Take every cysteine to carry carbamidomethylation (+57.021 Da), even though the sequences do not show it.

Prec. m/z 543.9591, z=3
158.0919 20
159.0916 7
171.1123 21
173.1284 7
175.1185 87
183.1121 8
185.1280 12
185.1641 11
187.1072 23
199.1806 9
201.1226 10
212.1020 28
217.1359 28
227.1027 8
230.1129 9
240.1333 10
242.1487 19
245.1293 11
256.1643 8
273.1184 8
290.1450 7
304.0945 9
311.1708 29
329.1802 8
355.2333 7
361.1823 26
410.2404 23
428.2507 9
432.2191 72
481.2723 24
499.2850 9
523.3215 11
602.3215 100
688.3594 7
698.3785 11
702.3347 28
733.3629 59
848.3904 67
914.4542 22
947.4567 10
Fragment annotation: y6 at 602.3215, y1 at 175.1185, y4 at 432.2191, y8 at 848.3904, y7 at 733.3629, b4-H2O at 311.1708, b3-H2O at 212.1020, y3 at 361.1823, b6-H2O at 481.2723, b5-H2O at 410.2404, internal-SV at 187.1072, internal-VA at 171.1123, y1-NH3 at 158.0919, internal-VAA at 242.1487, internal-AL at 185.1280, y9 at 947.4567, b5 at 428.2507, b3 at 230.1129, b6 at 499.2850, internal-DMG at 304.0945, y2-NH3 at 273.1184, b4 at 329.1802, internal-AAL at 256.1643, internal-VAAL at 355.2333, y2 at 290.1450
Peptide call: AASVVAALVDMGLAADR [99%]
Elemental formula: C69H120N20O23S
Monoisotopic mass: 1628.8556 Da
Mass error: -0.1 ppm
Bonds covered: 12 of 16
Protein's organism: Ruegeria pomeroyi
Observed mass: 1628.855 Da

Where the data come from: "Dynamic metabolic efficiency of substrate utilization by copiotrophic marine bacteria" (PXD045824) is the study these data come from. Organisms in this study: Alteromonas macleodii and Ruegeria pomeroyi DSS-3. Sample details: strain: DSS-3; material: cells; medium: glucose + acetate. Peptides were generated by digestion with trypsin. Which instrument? Orbitrap Fusion.